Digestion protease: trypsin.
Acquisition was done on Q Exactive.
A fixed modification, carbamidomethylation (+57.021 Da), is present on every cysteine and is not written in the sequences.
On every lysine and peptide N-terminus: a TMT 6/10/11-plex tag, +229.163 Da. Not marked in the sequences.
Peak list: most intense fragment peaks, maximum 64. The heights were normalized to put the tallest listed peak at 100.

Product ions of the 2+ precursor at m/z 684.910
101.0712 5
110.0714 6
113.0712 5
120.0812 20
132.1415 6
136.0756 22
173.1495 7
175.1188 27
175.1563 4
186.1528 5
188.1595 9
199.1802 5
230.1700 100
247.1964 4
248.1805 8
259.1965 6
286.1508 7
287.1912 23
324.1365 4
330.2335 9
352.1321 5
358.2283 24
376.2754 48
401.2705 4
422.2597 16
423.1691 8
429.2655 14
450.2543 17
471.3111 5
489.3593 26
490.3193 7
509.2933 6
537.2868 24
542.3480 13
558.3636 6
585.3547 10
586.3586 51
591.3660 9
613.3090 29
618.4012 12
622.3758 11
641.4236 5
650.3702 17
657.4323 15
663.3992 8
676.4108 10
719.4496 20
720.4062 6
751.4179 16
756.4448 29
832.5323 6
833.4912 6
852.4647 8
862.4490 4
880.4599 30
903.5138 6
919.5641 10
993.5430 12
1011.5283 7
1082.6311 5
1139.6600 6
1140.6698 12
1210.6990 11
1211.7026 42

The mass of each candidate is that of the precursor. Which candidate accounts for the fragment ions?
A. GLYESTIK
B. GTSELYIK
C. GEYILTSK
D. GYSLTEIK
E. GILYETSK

GYSLTEIK, candidate D.

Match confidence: very high, 99%
Labelled peaks:
136.0756: Imm-Y
230.1700: intact tag
259.1965: a1+
287.1912: b1+
376.2754: y1+
422.2597: a2+
450.2543: b2+
489.3593: y2+
509.2933: a3+
537.2868: b3+
618.4012: y3+
622.3758: a4+
650.3702: b4+
719.4496: y4+
751.4179: b5+
832.5323: y5+
852.4647: a6+
862.4490: b6-H2O+
880.4599: b6+
919.5641: y6+
993.5430: b7+
1082.6311: y7+